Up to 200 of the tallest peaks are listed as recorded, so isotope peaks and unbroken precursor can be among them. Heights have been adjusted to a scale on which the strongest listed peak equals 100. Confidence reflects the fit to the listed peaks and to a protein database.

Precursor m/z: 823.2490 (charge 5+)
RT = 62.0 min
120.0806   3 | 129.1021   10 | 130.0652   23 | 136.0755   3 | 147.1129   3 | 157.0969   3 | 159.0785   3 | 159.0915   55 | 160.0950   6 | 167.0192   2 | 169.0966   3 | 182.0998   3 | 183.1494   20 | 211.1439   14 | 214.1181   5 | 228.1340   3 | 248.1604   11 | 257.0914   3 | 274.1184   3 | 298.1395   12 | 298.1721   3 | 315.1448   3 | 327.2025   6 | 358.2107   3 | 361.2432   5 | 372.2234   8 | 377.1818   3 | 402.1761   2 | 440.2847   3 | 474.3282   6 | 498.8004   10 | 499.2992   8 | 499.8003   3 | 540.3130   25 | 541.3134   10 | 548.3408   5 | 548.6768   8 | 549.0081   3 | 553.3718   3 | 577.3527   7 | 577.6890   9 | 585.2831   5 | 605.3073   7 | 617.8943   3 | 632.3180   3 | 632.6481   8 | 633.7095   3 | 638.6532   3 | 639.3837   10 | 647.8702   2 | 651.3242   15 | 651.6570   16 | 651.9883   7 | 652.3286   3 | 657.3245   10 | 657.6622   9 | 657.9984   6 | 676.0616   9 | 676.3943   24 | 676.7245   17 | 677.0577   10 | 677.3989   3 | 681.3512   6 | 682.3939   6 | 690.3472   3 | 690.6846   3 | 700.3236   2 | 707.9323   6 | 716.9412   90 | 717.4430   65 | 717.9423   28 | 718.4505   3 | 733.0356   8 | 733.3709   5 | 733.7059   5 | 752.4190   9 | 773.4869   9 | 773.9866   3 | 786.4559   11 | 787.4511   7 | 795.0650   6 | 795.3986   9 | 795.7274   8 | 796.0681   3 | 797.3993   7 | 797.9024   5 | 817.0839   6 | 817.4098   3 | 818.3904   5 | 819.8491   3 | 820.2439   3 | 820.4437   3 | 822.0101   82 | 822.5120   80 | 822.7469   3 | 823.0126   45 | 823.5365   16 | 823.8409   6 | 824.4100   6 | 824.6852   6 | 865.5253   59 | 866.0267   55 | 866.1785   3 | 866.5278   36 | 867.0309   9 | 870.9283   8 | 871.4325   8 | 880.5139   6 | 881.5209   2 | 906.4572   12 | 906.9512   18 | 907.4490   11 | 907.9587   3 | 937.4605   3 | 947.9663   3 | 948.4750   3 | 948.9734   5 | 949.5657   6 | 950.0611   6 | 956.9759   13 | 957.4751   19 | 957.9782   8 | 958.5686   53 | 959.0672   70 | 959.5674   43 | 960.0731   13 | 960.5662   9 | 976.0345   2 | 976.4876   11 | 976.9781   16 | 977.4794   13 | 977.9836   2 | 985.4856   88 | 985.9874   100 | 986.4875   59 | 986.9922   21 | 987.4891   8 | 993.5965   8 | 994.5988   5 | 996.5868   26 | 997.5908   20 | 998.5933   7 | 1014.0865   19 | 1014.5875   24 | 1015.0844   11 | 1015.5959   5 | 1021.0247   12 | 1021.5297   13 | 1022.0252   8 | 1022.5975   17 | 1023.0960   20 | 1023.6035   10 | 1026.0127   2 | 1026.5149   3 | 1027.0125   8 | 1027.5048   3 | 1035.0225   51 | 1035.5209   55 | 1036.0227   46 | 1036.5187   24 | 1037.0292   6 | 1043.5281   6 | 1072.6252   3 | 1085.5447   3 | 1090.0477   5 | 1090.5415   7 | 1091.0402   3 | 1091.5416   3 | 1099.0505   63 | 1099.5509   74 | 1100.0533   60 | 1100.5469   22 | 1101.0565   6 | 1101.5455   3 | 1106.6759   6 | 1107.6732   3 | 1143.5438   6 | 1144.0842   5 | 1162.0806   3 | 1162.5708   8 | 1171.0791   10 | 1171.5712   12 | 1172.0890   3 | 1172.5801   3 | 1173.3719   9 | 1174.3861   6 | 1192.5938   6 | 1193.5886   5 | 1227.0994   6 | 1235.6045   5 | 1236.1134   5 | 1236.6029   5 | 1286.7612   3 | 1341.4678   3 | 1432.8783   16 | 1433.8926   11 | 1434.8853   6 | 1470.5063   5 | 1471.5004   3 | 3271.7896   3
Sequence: VNYAHNGKQYRYVFATGVQWSPIPTKIIKYDILTK
ID confidence: 0.99
Formula: C194H295N49O50
Calculated monoisotopic mass: 4111.2047 Da
Cleavages seen: 23 of 34
Protein match: Beta,beta-carotene 15,15'-dioxygenase (BCO1, Q9HAY6)
Protein's organism: Homo sapiens
Measured neutral mass: 4111.209 Da
Identified fragments: 120.08 [imm F] | 129.10 [y1-H2O] | 136.08 [imm Y] | 147.11 [y1] | 157.10 [GV internal] | 159.09 [imm W] | 160.10 [imm W isotope] | 183.15 [PI-CO internal] | 211.14 [PI internal] | 214.12 [b2] | 228.13 [VQ internal] | 248.16 [y2] | 274.12 [WS internal] | 315.14 [QW internal] | 327.20 [PTK internal] | 361.24 [y3] | 377.18 [b3] | 402.18 [QWS internal] | 440.28 [IPTK internal] | 474.33 [y4] | 548.34 [y14+++] | 548.68 [y14+++ isotope] | 549.01 [y14+++ 2nd isotope] | 553.37 [PTKII internal] | 577.35 [y15+++] | 577.69 [y15+++ isotope] | 585.28 [b5] | 617.89 [y10++] | 639.38 [y16+++] | 657.32 [b17+++] | 657.66 [b17+++ isotope] | 658.00 [b17+++ 2nd isotope] | 690.35 [b18+++] | 690.68 [b18+++ isotope] | 707.93 [y12-H2O++] | 716.94 [y12++] | 717.44 [y12++ isotope] | 717.94 [y12++ 2nd isotope] | 718.45 [y12++ 3rd isotope] | 733.04 [b19+++] | 733.37 [b19+++ isotope] | 733.71 [b19+++ 2nd isotope] | 752.42 [y6] | 773.49 [y13++] | 773.99 [y13++ isotope] | 795.07 [b20+++] | 795.40 [b20+++ isotope] | 795.73 [b20+++ 2nd isotope] | 796.07 [b20+++ 3rd isotope] | 797.40 [b13++] | 797.90 [b13++ isotope] | 819.85 [p-NH3^5] | 865.53 [y15++] | 866.03 [y15++ isotope] | 866.53 [y15++ 2nd isotope] | 867.03 [y15++ 3rd isotope] | 870.93 [b14++] | 871.43 [b14++ isotope] | 880.51 [y7] | 881.52 [y7 isotope] | 906.46 [b15++] | 906.95 [b15++ isotope] | 907.45 [b15++ 2nd isotope] | 907.96 [b15++ 3rd isotope] | 947.97 [b16-H2O++] | 948.48 [b16-H2O++ isotope] | 948.97 [b16-H2O++ 2nd isotope] | 949.57 [y16-H2O++] | 950.06 [y16-H2O++ isotope] | 956.98 [b16++] | 957.48 [b16++ isotope] | 957.98 [b16++ 2nd isotope] | 958.57 [y16++] | 959.07 [y16++ isotope] | 959.57 [y16++ 2nd isotope] | 960.07 [y16++ 3rd isotope] | 976.49 [b17-H2O++] | 976.98 [b17-NH3++] | 977.48 [b17-NH3++ isotope] | 977.98 [b17-NH3++ 2nd isotope] | 985.49 [b17++] | 985.99 [b17++ isotope] | 986.49 [b17++ 2nd isotope] | 986.99 [b17++ 3rd isotope] | 993.60 [y8] | 994.60 [y8 isotope] | 1014.09 [y17-NH3++] | 1014.59 [y17-NH3++ isotope] | 1015.08 [y17-NH3++ 2nd isotope] | 1022.60 [y17++] | 1023.10 [y17++ isotope] | 1023.60 [y17++ 2nd isotope] | 1026.01 [b18-H2O++] | 1026.51 [b18-H2O++ isotope] | 1035.02 [b18++] | 1035.52 [b18++ isotope] | 1036.02 [b18++ 2nd isotope] | 1036.52 [b18++ 3rd isotope] | 1090.05 [b19-H2O++] | 1090.54 [b19-H2O++ isotope] | 1091.04 [b19-H2O++ 2nd isotope] | 1091.54 [b19-H2O++ 3rd isotope] | 1099.05 [b19++] | 1099.55 [b19++ isotope] | 1100.05 [b19++ 2nd isotope] | 1100.55 [b19++ 3rd isotope] | 1106.68 [y9] | 1107.67 [y9 isotope] | 1227.10 [b21-NH3++] | 1235.60 [b21++] | 1236.11 [b21++ isotope] | 1432.88 [y12] | 1433.89 [y12 isotope] | 1434.89 [y12 2nd isotope]

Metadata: The sample is from Homo sapiens. The proteins were cleaved with trypsin. The spectra were recorded with HCD fragmentation.